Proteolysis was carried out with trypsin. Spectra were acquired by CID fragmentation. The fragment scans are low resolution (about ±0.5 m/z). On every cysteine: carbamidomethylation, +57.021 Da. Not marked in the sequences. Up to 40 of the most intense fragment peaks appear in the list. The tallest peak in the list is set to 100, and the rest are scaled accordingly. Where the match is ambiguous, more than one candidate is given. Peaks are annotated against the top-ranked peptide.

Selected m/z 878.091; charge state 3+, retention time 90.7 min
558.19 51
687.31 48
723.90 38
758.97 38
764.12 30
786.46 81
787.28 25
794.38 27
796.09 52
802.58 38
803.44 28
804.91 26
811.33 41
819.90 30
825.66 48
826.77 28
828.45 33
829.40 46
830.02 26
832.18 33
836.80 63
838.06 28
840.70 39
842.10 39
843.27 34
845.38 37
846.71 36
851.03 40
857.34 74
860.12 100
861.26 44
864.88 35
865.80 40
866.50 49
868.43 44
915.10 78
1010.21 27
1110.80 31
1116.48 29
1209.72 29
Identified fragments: {"558.19": "y6", "687.31": "y7", "786.46": "y8", "857.34": "y9", "1116.48": "y12", "845.38": "y17++", "829.40": "b7", "758.97": "b13++", "802.58": "b14++", "838.06": "b15++", "915.10": "b17-H2O++", "787.28": "y8 13C"}
Peptide: YACVTYADLFQLASATAVEEAGGPK (90%)
PTMs: only the fixed ones
Formula: C117H178N28O39S
Theoretical neutral mass: 2631.2527 Da
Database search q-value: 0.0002
Precursor neutral mass: 2631.251 Da
Order not fixed by the main ion series: Y1-A7, L9-A13, E20-K25